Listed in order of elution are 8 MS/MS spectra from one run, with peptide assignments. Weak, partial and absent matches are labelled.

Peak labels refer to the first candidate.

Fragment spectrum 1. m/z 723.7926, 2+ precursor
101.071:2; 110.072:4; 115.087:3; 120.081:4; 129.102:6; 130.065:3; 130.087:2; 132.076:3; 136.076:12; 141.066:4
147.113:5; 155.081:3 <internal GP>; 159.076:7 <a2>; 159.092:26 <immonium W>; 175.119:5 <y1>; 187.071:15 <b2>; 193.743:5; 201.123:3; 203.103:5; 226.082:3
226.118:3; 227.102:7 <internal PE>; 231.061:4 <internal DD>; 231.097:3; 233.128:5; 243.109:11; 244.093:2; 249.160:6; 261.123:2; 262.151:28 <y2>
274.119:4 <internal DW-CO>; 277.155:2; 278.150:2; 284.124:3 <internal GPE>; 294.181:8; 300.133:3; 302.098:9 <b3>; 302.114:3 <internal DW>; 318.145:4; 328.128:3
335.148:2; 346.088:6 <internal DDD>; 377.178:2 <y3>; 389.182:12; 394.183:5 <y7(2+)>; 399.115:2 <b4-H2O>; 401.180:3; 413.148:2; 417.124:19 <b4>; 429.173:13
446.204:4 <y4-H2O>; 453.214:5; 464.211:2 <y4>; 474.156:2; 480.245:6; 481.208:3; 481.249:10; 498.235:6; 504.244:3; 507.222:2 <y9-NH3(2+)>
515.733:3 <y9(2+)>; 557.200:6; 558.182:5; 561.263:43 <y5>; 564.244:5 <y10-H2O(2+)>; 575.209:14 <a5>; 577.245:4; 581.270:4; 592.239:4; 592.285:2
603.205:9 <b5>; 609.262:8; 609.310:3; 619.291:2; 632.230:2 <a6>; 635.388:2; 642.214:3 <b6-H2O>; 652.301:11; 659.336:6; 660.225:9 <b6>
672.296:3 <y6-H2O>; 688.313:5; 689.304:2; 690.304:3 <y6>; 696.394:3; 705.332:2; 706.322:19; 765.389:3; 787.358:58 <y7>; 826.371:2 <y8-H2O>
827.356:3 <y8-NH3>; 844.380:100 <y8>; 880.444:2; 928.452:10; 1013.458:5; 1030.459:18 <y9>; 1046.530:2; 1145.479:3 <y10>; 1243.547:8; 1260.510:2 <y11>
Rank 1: ADDDWGPEPSDSR (99%)
Elemental formula: C59H83N17O26
Theoretical neutral mass: 1445.5695 Da

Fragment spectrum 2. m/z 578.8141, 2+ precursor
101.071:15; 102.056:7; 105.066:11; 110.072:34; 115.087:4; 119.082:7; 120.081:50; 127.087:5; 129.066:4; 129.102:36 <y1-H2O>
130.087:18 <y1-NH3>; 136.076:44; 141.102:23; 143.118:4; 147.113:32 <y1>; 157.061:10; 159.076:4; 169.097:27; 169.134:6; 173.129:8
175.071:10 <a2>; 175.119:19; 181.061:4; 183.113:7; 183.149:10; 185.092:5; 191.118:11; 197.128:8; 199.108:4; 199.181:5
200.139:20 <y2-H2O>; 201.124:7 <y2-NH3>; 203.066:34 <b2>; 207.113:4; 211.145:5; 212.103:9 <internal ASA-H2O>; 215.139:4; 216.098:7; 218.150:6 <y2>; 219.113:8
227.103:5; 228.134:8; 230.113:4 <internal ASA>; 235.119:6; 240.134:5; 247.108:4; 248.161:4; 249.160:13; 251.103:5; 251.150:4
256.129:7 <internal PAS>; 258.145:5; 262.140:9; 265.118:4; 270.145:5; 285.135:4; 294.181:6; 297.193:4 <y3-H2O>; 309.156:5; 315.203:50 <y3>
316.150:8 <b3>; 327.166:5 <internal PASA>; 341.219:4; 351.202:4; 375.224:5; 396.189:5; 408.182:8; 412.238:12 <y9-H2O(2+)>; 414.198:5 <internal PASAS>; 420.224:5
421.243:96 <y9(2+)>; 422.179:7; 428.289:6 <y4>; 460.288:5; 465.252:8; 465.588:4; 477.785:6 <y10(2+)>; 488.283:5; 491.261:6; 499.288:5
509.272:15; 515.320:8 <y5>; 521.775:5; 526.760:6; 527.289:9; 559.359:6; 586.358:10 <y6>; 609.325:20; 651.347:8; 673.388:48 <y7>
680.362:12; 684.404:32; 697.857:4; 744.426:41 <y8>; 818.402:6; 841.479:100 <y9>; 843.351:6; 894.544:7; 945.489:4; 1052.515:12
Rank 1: SDLPASASLPAK (99%)
Elemental formula: C50H85N13O18
Theoretical neutral mass: 1155.6136 Da

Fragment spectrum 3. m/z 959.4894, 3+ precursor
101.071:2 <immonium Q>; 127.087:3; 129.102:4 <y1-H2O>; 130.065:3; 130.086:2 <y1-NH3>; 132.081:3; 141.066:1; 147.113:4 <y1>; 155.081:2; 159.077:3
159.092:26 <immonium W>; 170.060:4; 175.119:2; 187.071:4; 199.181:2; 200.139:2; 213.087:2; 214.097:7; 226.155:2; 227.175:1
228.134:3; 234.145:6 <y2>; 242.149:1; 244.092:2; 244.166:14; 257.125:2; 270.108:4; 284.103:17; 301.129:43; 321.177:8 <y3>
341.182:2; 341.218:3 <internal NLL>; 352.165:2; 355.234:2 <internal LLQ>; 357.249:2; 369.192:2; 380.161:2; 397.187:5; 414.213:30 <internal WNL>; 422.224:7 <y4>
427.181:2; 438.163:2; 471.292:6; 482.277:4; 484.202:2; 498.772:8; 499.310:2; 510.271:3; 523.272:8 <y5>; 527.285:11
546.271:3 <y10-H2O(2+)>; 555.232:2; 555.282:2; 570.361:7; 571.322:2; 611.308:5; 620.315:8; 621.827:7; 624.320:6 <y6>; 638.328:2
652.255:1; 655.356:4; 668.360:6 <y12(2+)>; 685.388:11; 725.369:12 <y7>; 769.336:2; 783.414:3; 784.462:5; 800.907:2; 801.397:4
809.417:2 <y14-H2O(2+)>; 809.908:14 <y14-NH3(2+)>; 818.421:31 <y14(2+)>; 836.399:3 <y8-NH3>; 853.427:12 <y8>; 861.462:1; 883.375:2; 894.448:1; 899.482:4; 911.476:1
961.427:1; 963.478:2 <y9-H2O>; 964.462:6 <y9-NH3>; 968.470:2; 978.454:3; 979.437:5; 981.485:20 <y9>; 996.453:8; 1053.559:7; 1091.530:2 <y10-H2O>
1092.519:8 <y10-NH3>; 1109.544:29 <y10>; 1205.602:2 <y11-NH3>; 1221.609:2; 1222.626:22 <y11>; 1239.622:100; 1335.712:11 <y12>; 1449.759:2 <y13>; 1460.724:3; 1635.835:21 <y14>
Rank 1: (+43.01)-EQQNKVLETKWNLLQQQTTTTSSK (65%) / EQQNK(+43.01)VLETKWNLLQQQTTTTSSK (15%) / EQQNKVLETK(+43.01)WNLLQQQTTTTSSK (5%)
Positional isomers that this scan does not fully resolve.

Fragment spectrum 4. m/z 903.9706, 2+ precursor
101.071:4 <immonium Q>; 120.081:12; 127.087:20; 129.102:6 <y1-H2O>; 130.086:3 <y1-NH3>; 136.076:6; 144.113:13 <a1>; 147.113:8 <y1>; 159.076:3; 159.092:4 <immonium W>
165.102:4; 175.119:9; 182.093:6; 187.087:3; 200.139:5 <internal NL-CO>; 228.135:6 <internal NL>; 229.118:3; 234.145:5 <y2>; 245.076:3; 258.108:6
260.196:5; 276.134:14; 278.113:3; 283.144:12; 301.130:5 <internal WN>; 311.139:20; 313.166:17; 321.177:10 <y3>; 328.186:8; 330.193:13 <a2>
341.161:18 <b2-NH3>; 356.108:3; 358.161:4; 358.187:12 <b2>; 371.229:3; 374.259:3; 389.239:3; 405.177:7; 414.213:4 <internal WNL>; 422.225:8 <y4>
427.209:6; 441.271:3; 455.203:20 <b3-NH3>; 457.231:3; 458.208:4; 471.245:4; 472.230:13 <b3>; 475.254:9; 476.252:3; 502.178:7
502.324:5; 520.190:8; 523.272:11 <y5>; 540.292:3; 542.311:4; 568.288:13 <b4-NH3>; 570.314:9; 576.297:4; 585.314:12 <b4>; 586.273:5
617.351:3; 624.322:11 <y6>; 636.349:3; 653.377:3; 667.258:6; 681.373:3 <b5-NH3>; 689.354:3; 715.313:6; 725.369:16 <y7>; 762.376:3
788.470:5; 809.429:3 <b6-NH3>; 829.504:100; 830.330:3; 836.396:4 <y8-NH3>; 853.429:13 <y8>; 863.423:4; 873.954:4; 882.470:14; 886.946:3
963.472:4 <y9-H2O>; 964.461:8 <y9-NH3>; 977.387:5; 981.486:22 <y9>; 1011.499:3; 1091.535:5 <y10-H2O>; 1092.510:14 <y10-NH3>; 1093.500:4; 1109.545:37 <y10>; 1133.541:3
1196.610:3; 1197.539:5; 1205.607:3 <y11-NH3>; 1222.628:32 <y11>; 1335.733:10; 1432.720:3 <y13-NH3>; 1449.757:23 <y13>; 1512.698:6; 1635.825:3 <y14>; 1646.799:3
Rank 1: (+43.01)-KWNLLQQQTTTTSSK (90%) / K(+43.01)WNLLQQQTTTTSSK (5%)
Positional isomers that this scan does not fully resolve.
Elemental formula: C77H127N23O27
Theoretical neutral mass: 1805.9272 Da

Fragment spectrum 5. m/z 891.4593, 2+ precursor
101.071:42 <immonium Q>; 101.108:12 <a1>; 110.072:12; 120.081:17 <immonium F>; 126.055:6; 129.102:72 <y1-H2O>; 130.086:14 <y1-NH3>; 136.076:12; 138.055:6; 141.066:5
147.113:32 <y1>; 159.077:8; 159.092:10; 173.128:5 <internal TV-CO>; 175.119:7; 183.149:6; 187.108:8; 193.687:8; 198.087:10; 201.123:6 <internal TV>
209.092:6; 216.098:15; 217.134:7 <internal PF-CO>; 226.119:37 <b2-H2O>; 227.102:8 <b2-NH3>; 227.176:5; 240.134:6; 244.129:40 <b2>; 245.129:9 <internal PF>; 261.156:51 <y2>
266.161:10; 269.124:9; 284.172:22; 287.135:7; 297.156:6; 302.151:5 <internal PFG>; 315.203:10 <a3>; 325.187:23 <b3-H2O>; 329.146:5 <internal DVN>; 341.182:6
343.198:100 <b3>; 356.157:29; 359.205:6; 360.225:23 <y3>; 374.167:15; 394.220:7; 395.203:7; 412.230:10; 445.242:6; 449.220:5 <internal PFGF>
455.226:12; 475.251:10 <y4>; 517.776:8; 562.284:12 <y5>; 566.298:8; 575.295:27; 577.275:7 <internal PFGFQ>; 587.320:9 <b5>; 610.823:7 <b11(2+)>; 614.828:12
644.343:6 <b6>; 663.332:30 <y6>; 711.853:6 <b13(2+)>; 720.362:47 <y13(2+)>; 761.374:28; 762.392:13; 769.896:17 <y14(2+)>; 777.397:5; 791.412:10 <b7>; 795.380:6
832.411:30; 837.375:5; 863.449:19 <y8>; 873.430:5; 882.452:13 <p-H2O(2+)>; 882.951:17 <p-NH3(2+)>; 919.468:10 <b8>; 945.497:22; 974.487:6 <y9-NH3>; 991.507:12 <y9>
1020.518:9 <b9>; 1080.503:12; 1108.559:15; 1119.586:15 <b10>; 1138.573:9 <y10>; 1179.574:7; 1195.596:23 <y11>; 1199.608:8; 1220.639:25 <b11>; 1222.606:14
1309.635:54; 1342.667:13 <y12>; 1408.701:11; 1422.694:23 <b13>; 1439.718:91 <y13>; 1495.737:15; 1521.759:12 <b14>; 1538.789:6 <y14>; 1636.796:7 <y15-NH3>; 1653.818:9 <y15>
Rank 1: KDVPFGFQTVTSDVNK (99%)
Elemental formula: C80H124N20O26
Theoretical neutral mass: 1780.8996 Da

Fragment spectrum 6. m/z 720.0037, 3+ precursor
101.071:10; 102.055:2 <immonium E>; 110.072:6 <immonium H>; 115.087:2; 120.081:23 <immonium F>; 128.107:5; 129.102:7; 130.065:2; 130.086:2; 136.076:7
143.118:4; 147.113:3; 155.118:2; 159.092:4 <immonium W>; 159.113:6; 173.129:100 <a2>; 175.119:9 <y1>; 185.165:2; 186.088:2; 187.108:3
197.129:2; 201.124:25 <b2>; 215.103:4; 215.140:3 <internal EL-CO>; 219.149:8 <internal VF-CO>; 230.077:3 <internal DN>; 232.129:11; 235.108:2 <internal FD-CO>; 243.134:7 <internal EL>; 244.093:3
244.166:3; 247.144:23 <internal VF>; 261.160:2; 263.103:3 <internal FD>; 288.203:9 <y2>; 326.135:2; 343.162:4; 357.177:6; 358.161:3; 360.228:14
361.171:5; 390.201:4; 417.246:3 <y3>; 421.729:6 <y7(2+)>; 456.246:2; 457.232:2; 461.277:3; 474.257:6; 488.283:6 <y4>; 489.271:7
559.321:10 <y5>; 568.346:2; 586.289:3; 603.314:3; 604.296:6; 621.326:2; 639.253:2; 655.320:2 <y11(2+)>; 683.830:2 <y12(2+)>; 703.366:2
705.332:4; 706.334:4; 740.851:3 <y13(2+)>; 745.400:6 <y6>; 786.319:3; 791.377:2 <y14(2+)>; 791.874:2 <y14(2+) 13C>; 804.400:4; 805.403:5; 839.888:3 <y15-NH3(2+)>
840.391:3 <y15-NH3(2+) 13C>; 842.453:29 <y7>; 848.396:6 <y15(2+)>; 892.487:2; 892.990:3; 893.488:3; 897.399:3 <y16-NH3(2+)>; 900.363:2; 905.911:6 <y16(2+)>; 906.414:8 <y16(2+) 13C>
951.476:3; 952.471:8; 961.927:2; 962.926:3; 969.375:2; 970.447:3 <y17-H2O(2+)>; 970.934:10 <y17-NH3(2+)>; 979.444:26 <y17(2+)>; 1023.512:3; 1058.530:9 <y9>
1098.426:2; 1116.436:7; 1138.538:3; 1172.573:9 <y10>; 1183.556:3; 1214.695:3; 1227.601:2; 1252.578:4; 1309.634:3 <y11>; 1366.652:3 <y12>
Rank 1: TVFDNTNGHNSEPWAAELR (99%)
Elemental formula: C93H136N28O32
Theoretical neutral mass: 2156.9875 Da

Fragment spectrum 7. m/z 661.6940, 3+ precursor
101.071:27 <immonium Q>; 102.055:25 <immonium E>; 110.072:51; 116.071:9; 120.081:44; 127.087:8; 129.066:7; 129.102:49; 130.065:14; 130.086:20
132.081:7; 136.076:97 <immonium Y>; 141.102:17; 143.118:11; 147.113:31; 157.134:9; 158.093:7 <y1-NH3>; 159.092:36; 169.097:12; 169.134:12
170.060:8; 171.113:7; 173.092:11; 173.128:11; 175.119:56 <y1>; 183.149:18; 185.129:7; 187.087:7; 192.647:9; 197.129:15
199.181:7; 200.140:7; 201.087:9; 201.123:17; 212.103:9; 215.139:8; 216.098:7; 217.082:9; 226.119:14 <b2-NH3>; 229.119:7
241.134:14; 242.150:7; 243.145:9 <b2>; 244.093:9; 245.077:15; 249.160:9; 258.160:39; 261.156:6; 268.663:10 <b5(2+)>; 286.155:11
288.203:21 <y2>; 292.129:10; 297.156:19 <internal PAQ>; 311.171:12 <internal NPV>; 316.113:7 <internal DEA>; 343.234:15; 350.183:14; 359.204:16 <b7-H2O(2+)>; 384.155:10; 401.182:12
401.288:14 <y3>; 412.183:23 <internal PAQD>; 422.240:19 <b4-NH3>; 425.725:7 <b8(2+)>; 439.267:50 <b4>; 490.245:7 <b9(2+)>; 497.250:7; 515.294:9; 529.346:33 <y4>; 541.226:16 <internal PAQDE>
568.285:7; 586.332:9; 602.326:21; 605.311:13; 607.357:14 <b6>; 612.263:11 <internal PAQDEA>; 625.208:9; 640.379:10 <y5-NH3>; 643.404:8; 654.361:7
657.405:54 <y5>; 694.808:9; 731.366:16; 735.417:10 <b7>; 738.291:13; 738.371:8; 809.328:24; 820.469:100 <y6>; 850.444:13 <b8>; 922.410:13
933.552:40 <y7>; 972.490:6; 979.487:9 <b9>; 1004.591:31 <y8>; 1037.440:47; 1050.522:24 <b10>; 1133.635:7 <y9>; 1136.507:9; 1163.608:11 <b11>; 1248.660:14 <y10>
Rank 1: KNPVPAQDEALYQQLLR (99%)
Elemental formula: C88H143N25O27
Theoretical neutral mass: 1982.0585 Da

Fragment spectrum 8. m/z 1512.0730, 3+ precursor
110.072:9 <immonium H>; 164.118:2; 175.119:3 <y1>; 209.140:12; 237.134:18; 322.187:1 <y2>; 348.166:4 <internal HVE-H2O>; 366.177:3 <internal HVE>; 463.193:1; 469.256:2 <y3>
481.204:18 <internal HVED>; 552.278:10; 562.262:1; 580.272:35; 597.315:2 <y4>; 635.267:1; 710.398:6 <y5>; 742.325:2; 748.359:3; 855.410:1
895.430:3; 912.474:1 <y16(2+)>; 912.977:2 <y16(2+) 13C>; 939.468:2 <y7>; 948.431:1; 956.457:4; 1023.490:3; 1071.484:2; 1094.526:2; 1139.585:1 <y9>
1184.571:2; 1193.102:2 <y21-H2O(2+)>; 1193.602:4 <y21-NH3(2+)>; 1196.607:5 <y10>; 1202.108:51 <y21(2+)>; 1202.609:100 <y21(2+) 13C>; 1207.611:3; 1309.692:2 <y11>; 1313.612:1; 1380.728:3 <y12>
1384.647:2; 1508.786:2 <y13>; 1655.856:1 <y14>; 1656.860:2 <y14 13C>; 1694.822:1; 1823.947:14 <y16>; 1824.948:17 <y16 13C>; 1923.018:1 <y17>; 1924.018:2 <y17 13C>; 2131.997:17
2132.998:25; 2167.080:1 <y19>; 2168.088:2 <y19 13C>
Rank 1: (+42.01)-ENQDGRYSLTYIYTGLSKHVEDVPAFQALGSLNDLQFFR (90%)
Elemental formula: C205H305N53O64
Theoretical neutral mass: 4533.2241 Da

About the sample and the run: The analysed material came from Homo sapiens. Conditions of this sample: material: saliva; clinical group: healthy; fraction: 1. Dissociation method: HCD.